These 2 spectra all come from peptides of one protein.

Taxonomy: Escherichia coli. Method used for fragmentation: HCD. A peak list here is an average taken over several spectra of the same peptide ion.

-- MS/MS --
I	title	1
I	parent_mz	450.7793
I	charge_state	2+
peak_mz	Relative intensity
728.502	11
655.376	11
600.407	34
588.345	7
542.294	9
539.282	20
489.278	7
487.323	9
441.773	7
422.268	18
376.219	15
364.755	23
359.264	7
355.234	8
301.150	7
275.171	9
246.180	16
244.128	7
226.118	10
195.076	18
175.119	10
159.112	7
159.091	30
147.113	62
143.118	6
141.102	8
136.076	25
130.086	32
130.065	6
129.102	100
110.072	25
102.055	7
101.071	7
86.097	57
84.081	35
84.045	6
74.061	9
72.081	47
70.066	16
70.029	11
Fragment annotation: {"147.113": "y1 +K", "246.180": "y2 +V", "359.264": "y3 +I", "487.323": "y4 +Q", "600.407": "y5 +L", "728.502": "y6 +K", "364.755": "y6++", "422.268": "y7++ +N(deam)", "301.150": "b3 +GN(deam)K", "542.294": "b5 +LQ", "655.376": "b6 +I", "129.102": "y1-H2O", "130.086": "y1-NH3", "441.773": "p-H2O++", "244.128": "N(deam)K internal", "355.234": "LQI internal", "72.081": "imm. V", "84.045": "imm. Q-NH3", "84.081": "imm. K-NH3", "86.097": "imm. L/I", "101.071": "imm. Q"}
Candidate: GN(deam)KLQIVK - 99%

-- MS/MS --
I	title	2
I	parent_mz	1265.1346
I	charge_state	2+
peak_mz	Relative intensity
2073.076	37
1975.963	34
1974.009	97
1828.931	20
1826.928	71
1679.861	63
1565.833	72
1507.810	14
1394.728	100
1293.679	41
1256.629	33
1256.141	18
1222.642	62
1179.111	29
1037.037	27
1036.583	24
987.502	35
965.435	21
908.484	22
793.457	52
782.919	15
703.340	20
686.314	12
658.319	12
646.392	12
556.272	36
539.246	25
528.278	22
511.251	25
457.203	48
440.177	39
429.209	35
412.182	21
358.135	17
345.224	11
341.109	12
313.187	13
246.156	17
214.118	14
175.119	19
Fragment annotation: {"175.119": "y1 +R", "246.156": "y2 +A", "345.224": "y3 +V", "646.392": "y6 +STL", "793.457": "y7 +F", "908.484": "y8 +D", "1036.583": "y9 +K", "1222.642": "y11 +GE", "1293.679": "y12 +A", "1394.728": "y13 +T", "1507.810": "y14 +I", "782.919": "y15++ +G", "1679.861": "y16 +D", "1826.928": "y17 +F", "1974.009": "y18 +F", "987.502": "y18++", "2073.076": "y19 +V", "1037.037": "y19++", "1179.111": "y22++ +ANV", "358.135": "b4", "457.203": "b5 +V", "556.272": "b6 +V", "703.340": "b7 +F", "965.435": "b9 +FD", "341.109": "b4-NH3", "440.177": "b5-NH3", "539.246": "b6-NH3", "686.314": "b7-NH3", "429.209": "a5", "528.278": "a6", "1256.629": "p-NH3++", "214.118": "NV internal", "313.187": "NVV internal"}
Candidate: GN(deam)ANVVFFDGITAGEKDFSTLVAR - 98%

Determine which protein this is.
Leu/Ile/Val-binding protein (livJ, P0AD96).

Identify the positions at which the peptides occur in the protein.
GNKLQIVK (64-71), GNANVVFFDGITAGEKDFSTLVAR (188-211).

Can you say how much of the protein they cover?
Coverage = 32/367 residues = 9%.